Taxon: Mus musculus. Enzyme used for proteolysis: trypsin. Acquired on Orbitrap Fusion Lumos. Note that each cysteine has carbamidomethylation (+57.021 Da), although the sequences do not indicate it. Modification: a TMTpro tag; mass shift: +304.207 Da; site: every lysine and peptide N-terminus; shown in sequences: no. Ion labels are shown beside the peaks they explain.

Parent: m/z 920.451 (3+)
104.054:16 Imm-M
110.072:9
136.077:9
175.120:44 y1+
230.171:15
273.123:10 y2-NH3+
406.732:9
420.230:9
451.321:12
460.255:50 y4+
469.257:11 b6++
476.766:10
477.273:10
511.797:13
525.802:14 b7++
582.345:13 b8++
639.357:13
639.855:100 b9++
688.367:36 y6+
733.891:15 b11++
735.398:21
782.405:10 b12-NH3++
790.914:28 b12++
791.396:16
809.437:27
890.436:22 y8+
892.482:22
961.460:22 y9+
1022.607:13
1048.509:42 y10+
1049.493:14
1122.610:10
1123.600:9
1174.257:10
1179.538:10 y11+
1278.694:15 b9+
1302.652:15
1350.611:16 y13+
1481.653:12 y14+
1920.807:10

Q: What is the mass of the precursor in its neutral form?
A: 2758.331 Da, the result of (m/z minus 1.00728) times 3.

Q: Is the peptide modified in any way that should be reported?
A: No, nothing to report.

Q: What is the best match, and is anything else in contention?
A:
1. RSQSSSLLDMGNMSASDLDVADR (prob. 0.99)

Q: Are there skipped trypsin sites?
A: The chain stayed uncut after R1, which makes 1.

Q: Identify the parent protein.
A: Exocyst complex component 1 (Exoc1, Q8R3S6), residues 486 to 508.

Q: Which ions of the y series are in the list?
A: y1, y4, y6, y8, y9, y10, y11, y13 and y14.